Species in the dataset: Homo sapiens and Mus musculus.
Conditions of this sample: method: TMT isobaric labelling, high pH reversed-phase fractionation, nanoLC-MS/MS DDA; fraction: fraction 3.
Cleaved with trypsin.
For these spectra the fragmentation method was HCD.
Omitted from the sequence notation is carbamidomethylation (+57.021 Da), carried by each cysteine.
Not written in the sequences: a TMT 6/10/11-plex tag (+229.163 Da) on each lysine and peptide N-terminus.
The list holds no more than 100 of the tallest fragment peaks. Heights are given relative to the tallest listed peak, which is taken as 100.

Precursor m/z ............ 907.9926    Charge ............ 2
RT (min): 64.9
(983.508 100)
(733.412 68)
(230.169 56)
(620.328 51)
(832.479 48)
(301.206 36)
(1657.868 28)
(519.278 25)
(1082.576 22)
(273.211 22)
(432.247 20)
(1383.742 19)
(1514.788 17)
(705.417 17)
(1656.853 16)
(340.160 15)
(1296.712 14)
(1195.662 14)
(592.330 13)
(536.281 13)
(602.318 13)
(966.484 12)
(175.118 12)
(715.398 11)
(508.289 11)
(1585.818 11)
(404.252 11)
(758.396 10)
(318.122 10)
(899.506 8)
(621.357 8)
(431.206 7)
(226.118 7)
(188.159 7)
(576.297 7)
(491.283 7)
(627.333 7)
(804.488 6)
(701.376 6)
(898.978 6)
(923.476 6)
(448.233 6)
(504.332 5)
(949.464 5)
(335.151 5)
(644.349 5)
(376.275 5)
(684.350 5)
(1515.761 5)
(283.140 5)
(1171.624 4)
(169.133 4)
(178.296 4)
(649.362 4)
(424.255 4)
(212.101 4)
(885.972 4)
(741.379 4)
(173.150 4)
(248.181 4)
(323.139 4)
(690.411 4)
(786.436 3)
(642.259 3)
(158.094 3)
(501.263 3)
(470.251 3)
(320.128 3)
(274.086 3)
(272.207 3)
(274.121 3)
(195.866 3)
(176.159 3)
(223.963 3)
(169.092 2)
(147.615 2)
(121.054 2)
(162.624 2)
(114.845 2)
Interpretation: AMSTLVPQGGPVLCR
Conf.: 99%
Theoretical neutral mass: 1813.9746 Da | Precursor error: -2.1 ppm | Intensity explained: 79% | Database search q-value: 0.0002 | Stretches of unproven order: P7-Q8, P11-V12
Explained peaks: [(158.094, "y1-NH3"), (175.118, "y1"), (212.101, "GGP internal"), (226.118, "PQ internal"), (230.169, "cleaved tag"), (273.211, "a1"), (274.121, "LC internal"), (283.140, "PQG internal"), (301.206, "b1"), (318.122, "y2-NH3"), (320.128, "MST internal"), (335.151, "y2"), (340.160, "PQGG internal"), (404.252, "a2"), (431.206, "y3-NH3"), (432.247, "b2"), (448.233, "y3"), (491.283, "a3"), (501.263, "b3-H2O"), (519.278, "b3"), (536.281, "PQGGPV internal"), (592.330, "a4"), (602.318, "b4-H2O"), (620.328, "b4"), (627.333, "y5-NH3"), (644.349, "y5"), (684.350, "y6-NH3"), (701.376, "y6"), (705.417, "a5"), (715.398, "b5-H2O"), (733.412, "b5"), (741.379, "y7-NH3"), (758.396, "y7"), (804.488, "a6"), (832.479, "b6"), (898.978, "p-H2O++"), (966.484, "y9-NH3"), (983.508, "y9"), (1082.576, "y10"), (1171.624, "b10"), (1195.662, "y11"), (1296.712, "y12"), (1383.742, "y13"), (1514.788, "y14")]